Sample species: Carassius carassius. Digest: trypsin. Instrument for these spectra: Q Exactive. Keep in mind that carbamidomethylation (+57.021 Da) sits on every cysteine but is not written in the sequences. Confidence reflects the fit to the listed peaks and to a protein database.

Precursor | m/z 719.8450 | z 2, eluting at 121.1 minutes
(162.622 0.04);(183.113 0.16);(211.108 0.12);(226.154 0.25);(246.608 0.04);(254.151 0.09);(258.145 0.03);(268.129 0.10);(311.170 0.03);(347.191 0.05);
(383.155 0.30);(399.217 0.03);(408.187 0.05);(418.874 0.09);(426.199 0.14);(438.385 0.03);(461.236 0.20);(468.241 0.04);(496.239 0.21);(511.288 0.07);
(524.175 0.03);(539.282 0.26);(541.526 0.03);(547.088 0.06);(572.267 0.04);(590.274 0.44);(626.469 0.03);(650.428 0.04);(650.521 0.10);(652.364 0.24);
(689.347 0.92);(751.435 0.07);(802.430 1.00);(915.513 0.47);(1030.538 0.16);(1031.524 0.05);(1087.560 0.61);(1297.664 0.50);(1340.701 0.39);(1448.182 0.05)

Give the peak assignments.
| m/z | ion |
|---|---|
| 347.191 | y3 +AEK |
| 461.236 | y4 +N |
| 590.274 | y5 +E |
| 689.347 | y6 +V |
| 802.430 | y7 +L |
| 915.513 | y8 +L |
| 1030.538 | y9 +D |
| 1087.560 | y10 +G |
| 524.175 | b5 |
| 258.145 | y2-H2O |
| 572.267 | y5-H2O |
| 254.151 | b3-H3PO4 |
| 311.170 | b4-H3PO4 |
| 426.199 | b5-H3PO4 |
| 539.282 | b6-H3PO4 |
| 652.364 | b7-H3PO4 |
| 751.435 | b8-H3PO4 |

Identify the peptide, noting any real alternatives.
AS(ph)LGDLLVENAEK
Confidence: high

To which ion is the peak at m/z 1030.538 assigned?
The ion observed at m/z 1030.538 is y9. It represents the last 9 residues (DLLVENAEK), charge 1+.